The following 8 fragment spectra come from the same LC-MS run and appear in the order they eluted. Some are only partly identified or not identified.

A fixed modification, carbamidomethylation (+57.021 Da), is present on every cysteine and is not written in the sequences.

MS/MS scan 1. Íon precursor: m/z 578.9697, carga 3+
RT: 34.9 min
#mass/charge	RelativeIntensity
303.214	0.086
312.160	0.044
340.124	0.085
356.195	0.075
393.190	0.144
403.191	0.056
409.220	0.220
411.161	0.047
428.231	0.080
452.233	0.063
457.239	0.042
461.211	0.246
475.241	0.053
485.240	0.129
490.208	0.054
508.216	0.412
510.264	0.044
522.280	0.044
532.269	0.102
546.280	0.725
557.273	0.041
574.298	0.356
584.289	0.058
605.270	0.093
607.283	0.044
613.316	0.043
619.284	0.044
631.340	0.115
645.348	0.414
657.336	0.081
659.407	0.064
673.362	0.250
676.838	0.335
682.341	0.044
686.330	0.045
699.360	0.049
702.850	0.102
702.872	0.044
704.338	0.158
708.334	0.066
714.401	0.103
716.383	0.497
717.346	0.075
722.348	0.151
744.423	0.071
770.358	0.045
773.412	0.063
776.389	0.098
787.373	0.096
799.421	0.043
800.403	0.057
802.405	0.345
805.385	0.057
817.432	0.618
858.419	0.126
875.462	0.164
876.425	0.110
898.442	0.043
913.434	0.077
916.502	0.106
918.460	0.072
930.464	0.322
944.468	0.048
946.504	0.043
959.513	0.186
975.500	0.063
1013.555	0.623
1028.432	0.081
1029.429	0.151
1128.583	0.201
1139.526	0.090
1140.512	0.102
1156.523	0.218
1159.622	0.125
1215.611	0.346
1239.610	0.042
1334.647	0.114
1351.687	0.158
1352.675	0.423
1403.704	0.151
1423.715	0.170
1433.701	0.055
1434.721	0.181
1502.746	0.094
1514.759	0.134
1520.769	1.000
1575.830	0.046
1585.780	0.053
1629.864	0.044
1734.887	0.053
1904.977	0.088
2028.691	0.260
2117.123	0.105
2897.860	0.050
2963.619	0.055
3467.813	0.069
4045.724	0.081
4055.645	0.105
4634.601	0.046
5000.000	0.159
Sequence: TLPAHSDPVTAVHFSR (99%)
Modifications: none; Measured neutral mass: 1733.887 Da
Peak assignments: 340.124 is internal-HSD, 393.190 is internal-PAHS, 409.220 is y_3, 411.161 is internal-AHSD, 475.241 is y_13+++, 508.216 is internal-PAHSD, 510.264 is b_10++, 546.280 is y_4, 605.270 is internal-PAHSDP, 645.348 is y_5, 676.838 is y_12++, 699.360 is y_6-NH3, 704.338 is b_7-H2O, 716.383 is y_6, 722.348 is b_7, 799.421 is y_7-H2O, 800.403 is y_7-NH3, 817.432 is y_7, 916.502 is y_8, 1013.555 is y_9, 1128.583 is y_10, 1215.611 is y_11, 1352.675 is y_12, 1423.715 is y_13, 1502.746 is y_14-H2O, 1520.769 is y_14, 1734.887 is p

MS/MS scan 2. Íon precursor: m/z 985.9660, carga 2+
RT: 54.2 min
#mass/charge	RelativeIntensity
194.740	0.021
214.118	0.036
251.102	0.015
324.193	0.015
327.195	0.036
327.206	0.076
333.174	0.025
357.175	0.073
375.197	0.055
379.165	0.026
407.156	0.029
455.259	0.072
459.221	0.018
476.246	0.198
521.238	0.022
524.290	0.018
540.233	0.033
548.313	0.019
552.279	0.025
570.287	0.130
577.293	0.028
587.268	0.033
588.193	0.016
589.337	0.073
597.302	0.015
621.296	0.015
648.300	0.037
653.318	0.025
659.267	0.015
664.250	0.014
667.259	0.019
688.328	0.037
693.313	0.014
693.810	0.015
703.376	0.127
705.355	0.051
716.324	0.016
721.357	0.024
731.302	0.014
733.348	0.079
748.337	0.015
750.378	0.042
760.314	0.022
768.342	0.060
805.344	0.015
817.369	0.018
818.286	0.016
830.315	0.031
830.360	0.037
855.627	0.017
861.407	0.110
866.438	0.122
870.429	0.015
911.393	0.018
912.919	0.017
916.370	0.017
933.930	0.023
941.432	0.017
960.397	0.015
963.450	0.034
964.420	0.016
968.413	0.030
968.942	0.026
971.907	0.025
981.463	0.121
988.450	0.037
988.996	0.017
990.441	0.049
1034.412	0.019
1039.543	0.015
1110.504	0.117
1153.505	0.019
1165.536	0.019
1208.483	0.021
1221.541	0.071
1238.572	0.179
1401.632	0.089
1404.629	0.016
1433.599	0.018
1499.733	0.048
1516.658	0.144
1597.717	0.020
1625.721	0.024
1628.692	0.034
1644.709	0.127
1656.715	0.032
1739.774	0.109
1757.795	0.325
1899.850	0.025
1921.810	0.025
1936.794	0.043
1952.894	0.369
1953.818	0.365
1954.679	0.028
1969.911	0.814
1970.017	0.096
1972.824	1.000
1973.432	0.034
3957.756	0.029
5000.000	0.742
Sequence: NVLQDYQEDYNLTNNK (99%)
Modifications: none; Measured neutral mass: 1969.917 Da
Peak assignments: 214.118 is b_2, 327.206 is b_3, 357.175 is internal-LQD, 375.197 is y_3, 407.156 is internal-QDY, 455.259 is b_4, 459.221 is y_4-NH3, 476.246 is y_4, 552.279 is b_5-H2O, 570.287 is b_5, 589.337 is y_5, 703.376 is y_6, 705.355 is a_6, 716.324 is b_6-NH3, 733.348 is b_6, 861.407 is b_7, 866.438 is y_7, 963.450 is y_8-H2O, 964.420 is y_8-NH3, 981.463 is y_8, 990.441 is b_8, 1110.504 is y_9, 1221.541 is y_10-NH3, 1238.572 is y_10, 1401.632 is y_11, 1516.658 is y_12, 1644.709 is y_13, 1739.774 is y_14-H2O, 1757.795 is y_14

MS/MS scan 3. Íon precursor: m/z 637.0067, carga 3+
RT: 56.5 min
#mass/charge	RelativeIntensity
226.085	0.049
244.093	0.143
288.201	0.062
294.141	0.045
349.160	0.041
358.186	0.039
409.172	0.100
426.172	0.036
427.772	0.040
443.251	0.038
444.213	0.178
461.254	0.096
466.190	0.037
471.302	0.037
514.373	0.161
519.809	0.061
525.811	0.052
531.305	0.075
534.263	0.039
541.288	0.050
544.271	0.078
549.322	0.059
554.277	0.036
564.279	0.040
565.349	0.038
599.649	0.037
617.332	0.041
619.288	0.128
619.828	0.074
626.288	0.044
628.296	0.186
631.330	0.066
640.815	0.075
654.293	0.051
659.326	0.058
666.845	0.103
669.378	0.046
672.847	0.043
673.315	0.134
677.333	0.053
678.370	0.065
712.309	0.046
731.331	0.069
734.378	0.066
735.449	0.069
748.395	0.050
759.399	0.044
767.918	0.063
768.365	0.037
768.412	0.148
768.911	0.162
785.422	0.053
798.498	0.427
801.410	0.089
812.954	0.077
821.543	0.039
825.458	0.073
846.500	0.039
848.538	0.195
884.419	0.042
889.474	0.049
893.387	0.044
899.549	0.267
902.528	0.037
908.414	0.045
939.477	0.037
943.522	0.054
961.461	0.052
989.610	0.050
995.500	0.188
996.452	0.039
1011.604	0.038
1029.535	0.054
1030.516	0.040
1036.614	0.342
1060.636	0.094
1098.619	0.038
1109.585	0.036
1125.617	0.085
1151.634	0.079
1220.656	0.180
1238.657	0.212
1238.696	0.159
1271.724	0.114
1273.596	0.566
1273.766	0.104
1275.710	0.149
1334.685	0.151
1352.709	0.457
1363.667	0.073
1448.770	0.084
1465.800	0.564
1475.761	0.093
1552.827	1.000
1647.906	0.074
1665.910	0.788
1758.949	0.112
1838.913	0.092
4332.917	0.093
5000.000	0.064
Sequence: DQLSLNSDHTHFIIIR (99%)
Modifications: none; Measured neutral mass: 1907.998 Da
Peak assignments: 226.085 is b_2-H2O, 244.093 is b_2, 288.201 is y_2, 444.213 is b_4, 514.373 is y_4, 619.828 is y_10++, 631.330 is p-NH3+++, 767.918 is y_13-H2O++, 768.412 is y_13-NH3++, 768.911 is y_13-NH3++ 13C, 798.498 is y_6, 899.549 is y_7, 1036.614 is y_8, 1151.634 is y_9, 1220.656 is y_10-H2O, 1238.657 is y_10, 1334.685 is y_11-H2O, 1352.709 is y_11, 1448.770 is y_12-NH3, 1465.800 is y_12, 1552.827 is y_13, 1647.906 is y_14-H2O, 1665.910 is y_14

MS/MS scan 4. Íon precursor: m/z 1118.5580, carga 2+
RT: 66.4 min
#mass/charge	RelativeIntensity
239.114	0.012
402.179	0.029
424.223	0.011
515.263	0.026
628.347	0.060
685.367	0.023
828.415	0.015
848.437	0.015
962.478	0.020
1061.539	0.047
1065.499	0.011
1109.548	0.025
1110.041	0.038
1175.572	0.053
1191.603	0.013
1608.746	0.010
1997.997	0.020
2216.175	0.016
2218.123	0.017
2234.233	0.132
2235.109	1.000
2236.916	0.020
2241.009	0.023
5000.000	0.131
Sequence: THYILGYNVPSYQYLYNK (99%)
Modifications: none; Measured neutral mass: 2235.101 Da
Peak assignments: 239.114 is b_2, 402.179 is b_3, 424.223 is y_3, 515.263 is b_4, 628.347 is b_5, 685.367 is b_6, 828.415 is y_6, 848.437 is b_7, 962.478 is b_8, 1061.539 is b_9, 1109.548 is p-H2O++, 1110.041 is p-NH3++, 1175.572 is y_9, 1608.746 is y_13, 1997.997 is y_16

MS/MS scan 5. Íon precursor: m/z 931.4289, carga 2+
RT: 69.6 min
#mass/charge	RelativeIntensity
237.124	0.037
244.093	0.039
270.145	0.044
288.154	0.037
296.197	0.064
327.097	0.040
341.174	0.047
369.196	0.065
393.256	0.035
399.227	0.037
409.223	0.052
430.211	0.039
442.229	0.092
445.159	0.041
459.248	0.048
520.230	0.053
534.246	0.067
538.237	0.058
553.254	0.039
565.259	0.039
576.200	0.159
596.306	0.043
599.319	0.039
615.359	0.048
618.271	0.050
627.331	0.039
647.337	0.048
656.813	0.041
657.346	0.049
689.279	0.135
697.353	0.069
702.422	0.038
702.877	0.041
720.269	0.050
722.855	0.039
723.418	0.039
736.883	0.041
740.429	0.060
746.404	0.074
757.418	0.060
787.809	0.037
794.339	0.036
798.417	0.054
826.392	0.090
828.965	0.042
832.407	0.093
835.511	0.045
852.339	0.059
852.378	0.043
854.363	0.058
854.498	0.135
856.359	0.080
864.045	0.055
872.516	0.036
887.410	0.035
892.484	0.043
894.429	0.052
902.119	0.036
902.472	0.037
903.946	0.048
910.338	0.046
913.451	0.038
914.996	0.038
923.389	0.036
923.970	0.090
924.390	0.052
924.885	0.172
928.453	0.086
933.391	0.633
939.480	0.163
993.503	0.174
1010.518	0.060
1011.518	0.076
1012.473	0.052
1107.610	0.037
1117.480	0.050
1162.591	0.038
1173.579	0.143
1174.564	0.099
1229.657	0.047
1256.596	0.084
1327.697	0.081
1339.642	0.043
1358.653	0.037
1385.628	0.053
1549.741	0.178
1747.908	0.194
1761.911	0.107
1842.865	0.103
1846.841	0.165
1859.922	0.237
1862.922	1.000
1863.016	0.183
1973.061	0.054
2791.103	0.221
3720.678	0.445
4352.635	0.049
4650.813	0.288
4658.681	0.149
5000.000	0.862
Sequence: MEEGEIYAIETFGSTGK (90%)
Modifications: none; Measured neutral mass: 1860.843 Da
Peak assignments: 288.154 is y_3-NH3, 576.200 is b_5, 596.306 is y_6, 689.279 is b_6, 697.353 is y_7, 826.392 is y_8, 852.339 is b_7, 923.389 is b_8, 939.480 is y_9, 993.503 is y_10-NH3, 1010.518 is y_10, 1011.518 is y_10 13C, 1173.579 is y_11

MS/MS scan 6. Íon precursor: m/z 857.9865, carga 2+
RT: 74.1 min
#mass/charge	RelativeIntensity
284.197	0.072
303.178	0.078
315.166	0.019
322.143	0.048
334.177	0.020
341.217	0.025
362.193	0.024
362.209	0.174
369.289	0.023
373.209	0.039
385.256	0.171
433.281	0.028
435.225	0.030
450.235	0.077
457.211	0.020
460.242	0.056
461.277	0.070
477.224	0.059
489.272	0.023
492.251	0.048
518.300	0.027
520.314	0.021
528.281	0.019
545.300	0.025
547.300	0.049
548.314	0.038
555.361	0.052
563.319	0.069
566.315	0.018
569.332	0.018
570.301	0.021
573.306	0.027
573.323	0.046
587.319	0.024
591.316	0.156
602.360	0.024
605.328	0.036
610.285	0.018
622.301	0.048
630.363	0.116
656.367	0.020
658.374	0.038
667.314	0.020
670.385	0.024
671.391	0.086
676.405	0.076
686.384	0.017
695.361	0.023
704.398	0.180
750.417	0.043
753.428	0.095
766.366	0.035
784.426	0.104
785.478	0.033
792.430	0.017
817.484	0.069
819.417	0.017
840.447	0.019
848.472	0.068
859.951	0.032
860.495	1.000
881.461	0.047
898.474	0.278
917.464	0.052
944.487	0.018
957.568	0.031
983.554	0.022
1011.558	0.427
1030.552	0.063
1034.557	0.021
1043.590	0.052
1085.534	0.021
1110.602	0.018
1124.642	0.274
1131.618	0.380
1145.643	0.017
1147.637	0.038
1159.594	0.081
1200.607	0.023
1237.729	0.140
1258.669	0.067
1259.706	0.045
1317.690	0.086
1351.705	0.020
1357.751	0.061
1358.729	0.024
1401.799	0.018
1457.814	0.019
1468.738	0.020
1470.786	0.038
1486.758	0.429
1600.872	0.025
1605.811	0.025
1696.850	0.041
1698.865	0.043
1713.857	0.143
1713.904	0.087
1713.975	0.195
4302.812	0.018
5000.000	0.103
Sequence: GVTGYLIINNDGIPIR (99%)
Modifications: none; Measured neutral mass: 1713.958 Da
Peak assignments: 315.166 is b_4, 334.177 is internal-GYL, 341.217 is internal-IIN, 385.256 is y_3, 435.225 is internal-TGYL, 555.361 is y_5, 563.319 is a_6, 573.306 is b_6-H2O, 591.316 is b_6, 670.385 is y_6, 676.405 is a_7, 686.384 is b_7-H2O, 704.398 is b_7, 784.426 is y_7, 817.484 is b_8, 898.474 is y_8, 1011.558 is y_9, 1124.642 is y_10, 1237.729 is y_11, 1457.814 is y_13
Another precursor seems to contribute: EVPMVEINFLCVHK (2+, m/z 857.94): 457.211 is b_4, 917.464 is y_7, 1030.552 is y_8, 1159.594 is y_9, 1258.669 is y_10, 1486.758 is y_12

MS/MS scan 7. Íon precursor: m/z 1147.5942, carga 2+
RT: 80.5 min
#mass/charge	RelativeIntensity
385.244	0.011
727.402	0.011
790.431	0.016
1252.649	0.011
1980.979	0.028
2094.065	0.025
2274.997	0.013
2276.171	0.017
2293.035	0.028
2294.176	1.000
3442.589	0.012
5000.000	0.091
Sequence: TVLAIGGDLSDADYIKEAIDSK (60%); TVLALGGDLSDADYIKEAIDSK (30%)
The sequence fits with Ile and with Leu.
Measured neutral mass: 2293.174 Da
Peak assignments for the leading candidate: 385.244 is b_4, 727.402 is b_8, 790.431 is y_7, 1252.649 is y_11, 1980.979 is y_19, 2094.065 is y_20, 2294.176 is p

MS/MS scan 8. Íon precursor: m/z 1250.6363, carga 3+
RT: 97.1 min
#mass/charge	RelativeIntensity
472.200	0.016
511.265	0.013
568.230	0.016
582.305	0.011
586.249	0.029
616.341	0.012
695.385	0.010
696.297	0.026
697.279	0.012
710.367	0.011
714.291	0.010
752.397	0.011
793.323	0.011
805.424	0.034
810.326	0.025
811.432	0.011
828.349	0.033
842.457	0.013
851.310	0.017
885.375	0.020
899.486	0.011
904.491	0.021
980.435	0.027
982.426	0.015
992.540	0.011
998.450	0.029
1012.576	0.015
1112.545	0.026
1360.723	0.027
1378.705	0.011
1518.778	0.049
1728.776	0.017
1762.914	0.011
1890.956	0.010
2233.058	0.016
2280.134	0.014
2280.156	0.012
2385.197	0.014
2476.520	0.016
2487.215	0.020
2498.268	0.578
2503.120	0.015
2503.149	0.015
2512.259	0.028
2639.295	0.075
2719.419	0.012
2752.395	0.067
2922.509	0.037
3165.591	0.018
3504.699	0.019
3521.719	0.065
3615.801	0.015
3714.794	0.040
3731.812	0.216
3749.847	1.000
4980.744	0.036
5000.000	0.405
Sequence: EVDQNQNGIIETEEFLQLMSALNTGAVSTSHFVK (90%)
Modifications: none; Measured neutral mass: 3748.887 Da
Peak assignments: 472.200 is b_4, 568.230 is b_5-H2O, 586.249 is b_5, 696.297 is b_6-H2O, 697.279 is b_6-NH3, 805.424 is y_7, 810.326 is b_7-H2O, 828.349 is b_7, 885.375 is b_8, 904.491 is y_8, 980.435 is b_9-H2O, 998.450 is b_9, 1360.723 is y_13, 1518.778 is y_15, 1728.776 is b_15-H2O, 1762.914 is y_17, 1890.956 is y_18, 2280.156 is y_21, 2639.295 is y_24, 2752.395 is y_25, 2922.509 is y_27, 3504.699 is b_32, 3521.719 is y_32, 3749.847 is p

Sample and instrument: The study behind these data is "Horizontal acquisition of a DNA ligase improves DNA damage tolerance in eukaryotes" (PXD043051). The specimen is from Adineta vaga. Recorded for this sample: material: whole animal soluble protein extract. The protease used was trypsin. MS instrument: timsTOF Pro.